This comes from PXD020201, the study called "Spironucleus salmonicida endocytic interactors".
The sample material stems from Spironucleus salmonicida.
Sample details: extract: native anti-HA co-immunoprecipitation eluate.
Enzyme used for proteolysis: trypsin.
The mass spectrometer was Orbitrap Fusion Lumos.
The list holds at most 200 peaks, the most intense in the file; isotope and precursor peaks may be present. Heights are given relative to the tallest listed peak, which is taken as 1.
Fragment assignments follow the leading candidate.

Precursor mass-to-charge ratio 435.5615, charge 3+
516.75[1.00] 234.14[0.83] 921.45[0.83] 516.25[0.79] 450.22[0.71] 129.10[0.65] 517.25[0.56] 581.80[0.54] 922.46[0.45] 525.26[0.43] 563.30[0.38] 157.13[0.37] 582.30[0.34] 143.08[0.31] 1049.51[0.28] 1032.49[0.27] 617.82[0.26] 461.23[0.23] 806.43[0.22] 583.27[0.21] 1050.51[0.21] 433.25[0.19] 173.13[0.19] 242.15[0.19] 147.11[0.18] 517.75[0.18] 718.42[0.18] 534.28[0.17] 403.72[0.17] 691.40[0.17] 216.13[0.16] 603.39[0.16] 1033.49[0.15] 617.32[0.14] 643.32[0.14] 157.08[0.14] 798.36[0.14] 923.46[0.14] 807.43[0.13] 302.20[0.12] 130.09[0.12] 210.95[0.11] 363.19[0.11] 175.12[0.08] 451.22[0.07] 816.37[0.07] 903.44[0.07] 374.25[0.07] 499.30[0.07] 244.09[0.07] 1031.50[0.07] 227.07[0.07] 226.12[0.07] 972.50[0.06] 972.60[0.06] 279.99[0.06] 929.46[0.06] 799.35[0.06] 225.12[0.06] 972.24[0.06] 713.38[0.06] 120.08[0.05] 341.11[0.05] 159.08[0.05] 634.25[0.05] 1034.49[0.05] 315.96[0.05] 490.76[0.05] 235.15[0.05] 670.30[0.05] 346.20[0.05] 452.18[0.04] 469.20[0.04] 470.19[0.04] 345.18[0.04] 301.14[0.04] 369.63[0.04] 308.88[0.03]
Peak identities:
- 147.11: y1 +K
- 234.14: y2 +S
- 363.19: y3 +E
- 450.22: y4 +S
- 563.30: y5 +I
- 691.40: y6 +K
- 346.20: y6++
- 806.43: y7 +D
- 403.72: y7++
- 921.45: y8 +D
- 461.23: y8++
- 1049.51: y9 +Q
- 525.26: y9++
- 581.80: y10++ +I
- 617.32: y11++ +A
- 143.08: b2 +AA
- 129.10: y1-H2O
- 130.09: y1-NH3
- 216.13: y2-H2O
- 345.18: y3-H2O
- 903.44: y8-H2O
- 1031.50: y9-H2O
- 1032.49: y9-NH3
- 516.25: y9-H2O++
- 516.75: y9-NH3++
- 242.15: internal IQ
- 244.09: internal QD
- 235.15: y2 isotope
- 451.22: y4 isotope
- 517.25: y9-NH3++ isotope
- 517.75: y9-NH3++ 2nd isotope
- 582.30: y10++ isotope
- 807.43: y7 isotope
- 922.46: y8 isotope
- 923.46: y8 2nd isotope
- 1033.49: y9-NH3 isotope
- 1034.49: y9-NH3 2nd isotope
- 1050.51: y9 isotope
What it could be: {"AAIQDDKISESK": "99%"}
Backbone bonds with an ion: 11 of 11 | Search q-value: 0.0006 | Precursor neutral mass: 1303.663 Da | Residues whose order the peaks leave open: none